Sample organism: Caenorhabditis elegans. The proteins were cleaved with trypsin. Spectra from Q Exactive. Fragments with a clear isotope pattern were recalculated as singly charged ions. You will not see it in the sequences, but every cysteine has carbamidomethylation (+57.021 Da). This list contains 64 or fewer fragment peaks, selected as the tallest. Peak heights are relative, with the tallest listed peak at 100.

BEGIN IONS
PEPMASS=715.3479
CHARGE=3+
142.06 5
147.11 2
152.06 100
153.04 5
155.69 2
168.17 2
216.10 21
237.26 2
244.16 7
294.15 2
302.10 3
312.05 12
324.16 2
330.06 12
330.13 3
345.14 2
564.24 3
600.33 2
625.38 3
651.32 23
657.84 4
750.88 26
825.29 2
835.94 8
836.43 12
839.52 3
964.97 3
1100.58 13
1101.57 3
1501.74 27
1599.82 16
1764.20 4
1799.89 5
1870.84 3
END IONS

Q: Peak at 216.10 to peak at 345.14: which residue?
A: Subtraction gives 129.04, which matches the residue mass of glutamate (E) (129.04).

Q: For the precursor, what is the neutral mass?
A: 2143.022 Da [(m/z − 1.00728) × 3].

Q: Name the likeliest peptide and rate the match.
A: TNEEAVGEDVCTTIRPQPK - almost certain, 99%

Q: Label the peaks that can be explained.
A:
147.11: y1
216.10: b2
244.16: y2
302.10: GED internal
330.13: EEA internal
345.14: b3
600.33: y10^2+
625.38: y5
657.84: y11^2+
750.88: y13^2+
835.94: y15^2+
836.43: y15^2+ isotope
839.52: y7
964.97: y17^2+
1100.58: y9
1599.82: y14
1799.89: y16